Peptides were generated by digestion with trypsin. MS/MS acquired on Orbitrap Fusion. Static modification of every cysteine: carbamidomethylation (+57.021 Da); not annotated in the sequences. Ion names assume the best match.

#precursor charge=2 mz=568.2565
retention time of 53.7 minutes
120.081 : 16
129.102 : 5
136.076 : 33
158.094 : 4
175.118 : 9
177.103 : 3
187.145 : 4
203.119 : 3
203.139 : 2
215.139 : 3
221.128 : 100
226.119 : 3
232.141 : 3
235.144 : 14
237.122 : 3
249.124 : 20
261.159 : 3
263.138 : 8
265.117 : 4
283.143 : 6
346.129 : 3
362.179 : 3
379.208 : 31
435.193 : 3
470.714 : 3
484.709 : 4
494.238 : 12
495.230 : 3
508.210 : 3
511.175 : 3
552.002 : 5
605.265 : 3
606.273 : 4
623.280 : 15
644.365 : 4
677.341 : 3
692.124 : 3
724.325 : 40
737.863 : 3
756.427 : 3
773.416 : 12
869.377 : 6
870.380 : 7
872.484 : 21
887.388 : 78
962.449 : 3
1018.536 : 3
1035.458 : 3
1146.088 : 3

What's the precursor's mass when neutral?
Using (m/z − 1.00728) × 2, the mass is 1134.498 Da.

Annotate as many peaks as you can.
y1 +R at 175.118; y2 +G at 232.141; y3 +F at 379.208; y4 +D at 494.238; y5 +E at 623.280; y6 +T at 724.325; y7 +Y at 887.388; b2 +TF at 249.124; y1-NH3 at 158.094; y3-NH3 at 362.179; y5-H2O at 605.265; y7-H2O at 869.377; y7-H2O 2+ at 435.193; b4-H2O at 495.230; a2 at 221.128; internal YT-CO at 237.122; internal YT at 265.117; Imm-F at 120.081; Imm-Y at 136.076

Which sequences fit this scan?
TFYTEDFGR
Confidence: 99%
Close rivals: nothing close

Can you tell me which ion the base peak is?
It is a2 at m/z 221.128: the first 2 residues (TF), charge 1+, minus CO.